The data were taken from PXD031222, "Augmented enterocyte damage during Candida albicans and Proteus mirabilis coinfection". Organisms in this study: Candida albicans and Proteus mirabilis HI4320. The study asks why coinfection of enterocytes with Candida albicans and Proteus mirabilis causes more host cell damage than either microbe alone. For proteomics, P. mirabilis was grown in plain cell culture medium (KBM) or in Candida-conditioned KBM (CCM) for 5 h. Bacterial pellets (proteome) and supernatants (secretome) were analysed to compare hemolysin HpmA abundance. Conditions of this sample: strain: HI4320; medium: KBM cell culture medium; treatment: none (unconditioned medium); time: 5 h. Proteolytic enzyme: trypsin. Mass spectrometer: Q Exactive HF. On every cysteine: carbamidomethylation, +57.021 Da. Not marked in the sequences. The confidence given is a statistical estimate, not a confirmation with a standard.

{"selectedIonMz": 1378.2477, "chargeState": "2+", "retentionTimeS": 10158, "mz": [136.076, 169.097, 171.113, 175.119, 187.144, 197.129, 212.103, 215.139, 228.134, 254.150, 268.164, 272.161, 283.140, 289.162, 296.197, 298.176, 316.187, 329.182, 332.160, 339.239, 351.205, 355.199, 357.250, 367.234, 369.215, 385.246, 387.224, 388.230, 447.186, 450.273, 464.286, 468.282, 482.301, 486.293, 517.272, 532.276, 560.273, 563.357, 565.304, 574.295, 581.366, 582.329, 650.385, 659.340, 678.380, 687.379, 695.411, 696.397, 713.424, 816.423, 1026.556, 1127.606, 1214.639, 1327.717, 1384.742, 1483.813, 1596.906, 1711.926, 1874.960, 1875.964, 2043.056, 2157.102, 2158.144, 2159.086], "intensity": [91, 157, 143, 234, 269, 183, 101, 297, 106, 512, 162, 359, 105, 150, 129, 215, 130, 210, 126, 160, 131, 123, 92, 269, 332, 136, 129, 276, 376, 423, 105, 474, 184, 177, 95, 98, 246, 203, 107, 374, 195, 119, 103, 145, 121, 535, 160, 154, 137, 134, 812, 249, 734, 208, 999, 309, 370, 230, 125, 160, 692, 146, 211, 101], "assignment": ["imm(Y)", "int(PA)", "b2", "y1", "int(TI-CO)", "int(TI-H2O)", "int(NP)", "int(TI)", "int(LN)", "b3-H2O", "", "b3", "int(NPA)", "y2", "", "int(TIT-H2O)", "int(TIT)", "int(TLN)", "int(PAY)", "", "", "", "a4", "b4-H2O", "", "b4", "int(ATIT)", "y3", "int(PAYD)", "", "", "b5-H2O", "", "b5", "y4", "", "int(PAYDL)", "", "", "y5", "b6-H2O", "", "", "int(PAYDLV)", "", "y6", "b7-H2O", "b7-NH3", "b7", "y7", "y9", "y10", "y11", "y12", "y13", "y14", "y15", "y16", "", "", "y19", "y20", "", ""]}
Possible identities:
#1 VATITLNPAYDLVGLSTPIELGEVNR [near certain]
Mods: none | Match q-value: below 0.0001